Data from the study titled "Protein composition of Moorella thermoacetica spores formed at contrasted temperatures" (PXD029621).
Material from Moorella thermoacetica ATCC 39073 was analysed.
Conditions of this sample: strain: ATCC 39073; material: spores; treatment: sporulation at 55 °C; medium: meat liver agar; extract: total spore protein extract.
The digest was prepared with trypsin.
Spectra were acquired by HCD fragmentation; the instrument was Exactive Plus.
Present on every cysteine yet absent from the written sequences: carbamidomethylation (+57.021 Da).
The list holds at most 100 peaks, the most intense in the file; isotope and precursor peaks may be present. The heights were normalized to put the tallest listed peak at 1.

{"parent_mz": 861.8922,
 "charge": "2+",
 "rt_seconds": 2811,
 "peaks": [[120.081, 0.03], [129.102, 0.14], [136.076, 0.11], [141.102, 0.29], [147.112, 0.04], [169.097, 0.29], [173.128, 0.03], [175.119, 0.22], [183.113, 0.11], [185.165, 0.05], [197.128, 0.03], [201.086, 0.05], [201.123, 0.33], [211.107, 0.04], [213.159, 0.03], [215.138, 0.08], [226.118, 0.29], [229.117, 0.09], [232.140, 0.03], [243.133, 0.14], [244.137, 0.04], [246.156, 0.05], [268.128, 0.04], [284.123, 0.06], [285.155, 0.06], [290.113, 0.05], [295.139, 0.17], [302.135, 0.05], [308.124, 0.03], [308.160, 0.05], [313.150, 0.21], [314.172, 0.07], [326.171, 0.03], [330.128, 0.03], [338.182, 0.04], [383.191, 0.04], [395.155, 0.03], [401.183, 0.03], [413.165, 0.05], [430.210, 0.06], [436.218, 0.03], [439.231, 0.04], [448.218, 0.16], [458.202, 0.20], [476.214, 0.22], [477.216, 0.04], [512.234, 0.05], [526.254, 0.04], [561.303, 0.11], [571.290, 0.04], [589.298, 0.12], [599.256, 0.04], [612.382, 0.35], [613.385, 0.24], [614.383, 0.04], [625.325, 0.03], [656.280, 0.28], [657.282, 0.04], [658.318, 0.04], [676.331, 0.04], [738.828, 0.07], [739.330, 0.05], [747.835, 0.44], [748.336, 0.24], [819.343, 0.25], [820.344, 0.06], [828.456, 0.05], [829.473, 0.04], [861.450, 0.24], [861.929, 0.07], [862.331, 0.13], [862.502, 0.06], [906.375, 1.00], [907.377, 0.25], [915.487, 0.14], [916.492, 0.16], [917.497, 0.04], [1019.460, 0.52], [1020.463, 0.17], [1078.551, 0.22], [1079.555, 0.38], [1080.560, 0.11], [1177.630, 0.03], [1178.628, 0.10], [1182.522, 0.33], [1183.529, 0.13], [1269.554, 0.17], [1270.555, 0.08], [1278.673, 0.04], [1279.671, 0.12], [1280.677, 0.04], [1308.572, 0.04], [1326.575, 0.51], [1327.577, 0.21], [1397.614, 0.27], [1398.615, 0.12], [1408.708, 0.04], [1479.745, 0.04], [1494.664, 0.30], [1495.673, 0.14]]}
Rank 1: EVPAGSYISYGCTYR, firm
Modifications: only the fixed ones | Chemical formula: C76H111N19O25S | Share of listed intensity explained: 63% | Bonds covered: 13 of 14 | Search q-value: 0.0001 | Residues whose order the peaks leave open: E1-V2
Peak assignments: 136.076 (Y immonium) | 141.102 (int. PA-CO) | 169.097 (int. PA) | 175.119 (y1) | 197.128 (int. VP) | 201.123 (a2) | 211.107 (b2-H2O) | 226.118 (int. PAG) | 229.117 (b2) | 290.113 (int. GSY-H2O) | 308.124 (int. GSY) | 308.160 (b3-H2O) | 313.150 (int. PAGS) | 326.171 (b3) | 338.182 (y2) | 436.218 (b5-H2O) | 439.231 (y3) | 476.214 (int. PAGSY) | 477.216 (int. PAGSY isotope) | 589.298 (int. PAGSYI) | 599.256 (y4) | 656.280 (y5) | 657.282 (y5 isotope) | 738.828 (y13-H2O 2+) | 739.330 (y13-H2O 2+ isotope) | 747.835 (y13 2+) | 748.336 (y13 2+ isotope) | 819.343 (y6) | 820.344 (y6 isotope) | 906.375 (y7) | 907.377 (y7 isotope) | 1019.460 (y8) | 1020.463 (y8 isotope) | 1182.522 (y9) | 1183.529 (y9 isotope) | 1269.554 (y10) | 1270.555 (y10 isotope) | 1308.572 (y11-H2O) | 1326.575 (y11) | 1327.577 (y11 isotope) | 1397.614 (y12) | 1398.615 (y12 isotope) | 1494.664 (y13) | 1495.673 (y13 isotope)
Apparently also in the isolation window: IEAETVYSTDPVAVAR (2+, m/z 860.94): 243.133 (b2) | 246.156 (y2) | 314.172 (b3) | 612.382 (y6) | 828.456 (y8) | 915.487 (y9) | 1078.551 (y10) | 1278.673 (y12)